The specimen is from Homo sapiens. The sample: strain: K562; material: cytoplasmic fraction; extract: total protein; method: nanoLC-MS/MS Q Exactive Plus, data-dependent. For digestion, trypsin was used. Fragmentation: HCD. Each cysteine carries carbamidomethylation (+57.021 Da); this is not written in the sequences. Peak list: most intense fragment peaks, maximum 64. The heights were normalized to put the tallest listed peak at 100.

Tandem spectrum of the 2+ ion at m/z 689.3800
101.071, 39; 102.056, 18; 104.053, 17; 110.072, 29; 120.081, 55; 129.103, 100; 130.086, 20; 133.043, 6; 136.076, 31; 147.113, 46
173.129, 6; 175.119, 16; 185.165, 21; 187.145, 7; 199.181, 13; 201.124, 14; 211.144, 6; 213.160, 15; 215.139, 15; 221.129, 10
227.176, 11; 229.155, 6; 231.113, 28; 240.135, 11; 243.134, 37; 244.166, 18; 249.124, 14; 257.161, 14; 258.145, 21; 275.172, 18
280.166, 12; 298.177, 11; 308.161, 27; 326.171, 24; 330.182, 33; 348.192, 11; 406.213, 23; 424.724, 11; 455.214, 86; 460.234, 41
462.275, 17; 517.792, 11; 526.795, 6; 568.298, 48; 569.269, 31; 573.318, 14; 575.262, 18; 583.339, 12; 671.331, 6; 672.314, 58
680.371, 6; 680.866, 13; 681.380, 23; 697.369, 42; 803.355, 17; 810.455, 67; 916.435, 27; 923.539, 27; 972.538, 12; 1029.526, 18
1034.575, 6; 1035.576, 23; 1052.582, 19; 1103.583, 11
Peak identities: y1 +K (147.113) | y2 +Q (275.172) | y3 +M (406.213) | y5 +KY (697.369) | y6 +L (810.455) | y7 +I (923.539) | y7++ (462.275) | y8 +E (1052.582) | y8++ (526.795) | y9++ +L (583.339) | b3 +(pyro)-QTL (326.171) | b4 +E (455.214) | b5 +I (568.298) | b6 +L (681.380) | b8 +KY (972.538) | b9 +M (1103.583) | y1-H2O (129.103) | y1-NH3 (130.086) | y2-H2O (257.161) | y2-NH3 (258.145) | y8-H2O (1034.575) | y8-H2O++ (517.792) | b3-H2O (308.161) | a3 (298.177) | precursor-H2O++ (680.371) | precursor-NH3++ (680.866) | int. TL-CO (187.145) | int. IL-CO (199.181) | int. TL (215.139) | int. IL (227.176) | int. LE (243.134) | Q immonium (101.071) | E immonium (102.056) | M immonium (104.053) | Y immonium (136.076)
Proposed peptide: (pyro)-QTLEILKYMQK
Confidence: 99%
Theoretical neutral mass: 1376.7374 Da
Precursor error: +5.9 ppm
Species: Homo sapiens
Neutral mass: 1376.745 Da